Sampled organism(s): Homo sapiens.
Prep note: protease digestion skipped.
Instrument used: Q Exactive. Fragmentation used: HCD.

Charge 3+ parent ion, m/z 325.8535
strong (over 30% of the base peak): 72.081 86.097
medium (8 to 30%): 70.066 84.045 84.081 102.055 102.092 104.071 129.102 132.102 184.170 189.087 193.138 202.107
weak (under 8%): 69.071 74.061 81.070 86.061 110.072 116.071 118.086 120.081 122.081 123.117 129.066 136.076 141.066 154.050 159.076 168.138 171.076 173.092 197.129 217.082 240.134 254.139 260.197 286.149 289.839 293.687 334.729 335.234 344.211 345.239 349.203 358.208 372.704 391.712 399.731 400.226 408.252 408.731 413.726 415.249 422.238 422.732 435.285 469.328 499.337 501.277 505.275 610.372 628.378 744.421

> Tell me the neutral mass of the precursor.
974.539 Da, obtained as 3 × (m/z − 1.00728).

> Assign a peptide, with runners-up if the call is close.
SEKRITEL
Estimated probability: 85%
Other contenders: TSLRAVSEL, 10%

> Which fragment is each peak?
m/z 74.061: immonium T
m/z 84.045: immonium E-18
m/z 84.081: immonium K-17
m/z 86.097: immonium L/I
m/z 102.055: immonium E
m/z 132.102: y1
m/z 173.092: b3(2+)
m/z 189.087: a2
m/z 217.082: b2
m/z 349.203: b6-18(2+)
m/z 358.208: b6(2+)
m/z 413.726: b7-18(2+)
m/z 422.732: b7(2+)
m/z 499.337: internal KRIT
m/z 501.277: b4

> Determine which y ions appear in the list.
y1.